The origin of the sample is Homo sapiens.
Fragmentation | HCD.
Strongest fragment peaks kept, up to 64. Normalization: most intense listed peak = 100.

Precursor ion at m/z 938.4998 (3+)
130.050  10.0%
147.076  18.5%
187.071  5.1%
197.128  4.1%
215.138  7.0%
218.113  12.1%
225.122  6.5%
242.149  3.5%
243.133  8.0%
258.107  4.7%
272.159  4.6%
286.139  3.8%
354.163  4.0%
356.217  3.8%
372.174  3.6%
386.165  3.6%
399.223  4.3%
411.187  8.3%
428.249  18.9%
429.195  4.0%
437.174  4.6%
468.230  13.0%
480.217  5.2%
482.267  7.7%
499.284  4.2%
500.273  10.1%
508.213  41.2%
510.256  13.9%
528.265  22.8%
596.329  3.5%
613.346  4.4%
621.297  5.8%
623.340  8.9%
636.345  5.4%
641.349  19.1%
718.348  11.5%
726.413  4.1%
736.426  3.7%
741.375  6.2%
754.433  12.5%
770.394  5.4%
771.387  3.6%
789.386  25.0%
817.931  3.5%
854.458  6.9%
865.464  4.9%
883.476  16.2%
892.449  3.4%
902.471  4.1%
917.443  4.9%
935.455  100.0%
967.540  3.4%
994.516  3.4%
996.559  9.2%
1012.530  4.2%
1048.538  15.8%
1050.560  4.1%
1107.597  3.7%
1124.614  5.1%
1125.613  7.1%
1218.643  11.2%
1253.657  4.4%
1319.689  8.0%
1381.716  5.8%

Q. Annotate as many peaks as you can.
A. 147.08 y1; 218.11 y2; 428.25 y4; 499.28 y5; 636.35 y6; 935.46 y9; 468.23 y9^2; 1048.54 y10; 1218.64 y12; 1319.69 y13; 243.13 b2; 372.17 b3; 429.20 b4; 528.27 b5; 641.35 b6; 754.43 b7; 883.48 b8; 996.56 b9; 1124.61 b10; 1253.66 b11; 1381.72 b12; 130.05 y1-17; 917.44 y9-18; 225.12 b2-18; 354.16 b3-18; 411.19 b4-18; 510.26 b5-18; 623.34 b6-18; 736.43 b7-18; 865.46 b8-18; 1107.60 b10-17; 215.14 a2; 500.27 a5; 187.07 int EG; 242.15 int LQ; 258.11 int QE; 272.16 int LTG; 286.14 int EGV; 356.22 int ILE; 386.17 int QEQ; 399.22 int LEGV; 437.17 int PSDH; 508.21 int PSDHA

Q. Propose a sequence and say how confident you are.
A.
  ELEGVILELQEQLTGLIPSDHAPLAQ, 0.99